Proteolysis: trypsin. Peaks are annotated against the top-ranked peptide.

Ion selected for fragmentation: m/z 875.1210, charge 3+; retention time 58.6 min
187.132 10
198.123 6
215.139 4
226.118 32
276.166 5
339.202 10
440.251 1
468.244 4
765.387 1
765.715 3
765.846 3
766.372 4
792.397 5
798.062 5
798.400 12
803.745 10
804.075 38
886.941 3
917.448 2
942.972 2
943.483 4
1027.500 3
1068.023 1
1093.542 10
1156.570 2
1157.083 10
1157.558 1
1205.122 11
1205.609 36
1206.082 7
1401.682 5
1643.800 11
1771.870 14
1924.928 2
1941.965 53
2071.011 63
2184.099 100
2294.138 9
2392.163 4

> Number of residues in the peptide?
It has 23 residues.

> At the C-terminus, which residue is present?
Arginine (R)

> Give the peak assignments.
276.17 is y(2); 917.45 is y(8); 1401.68 is y(12); 1643.80 is y(14); 1771.87 is y(15); 942.97 is y(16)^2+; 1941.97 is y(17); 2071.01 is y(18); 2184.10 is y(19); 1156.57 is y(20)^2+; 1205.12 is y(21)^2+; 803.75 is y(21)^3+; 215.14 is b(2); 440.25 is b(4); 1924.93 is y(17)-NH3; 1027.50 is y(18)-NH3^2+; 2294.14 is y(20)-H2O; 2392.16 is y(21)-NH3; 198.12 is internal PQ-CO; 226.12 is internal PQ; 339.20 is internal IPQ; 468.24 is internal PQLE

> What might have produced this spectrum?
TIPQLEGLQIEVQQEGQGNRETR
Match probability: 0.99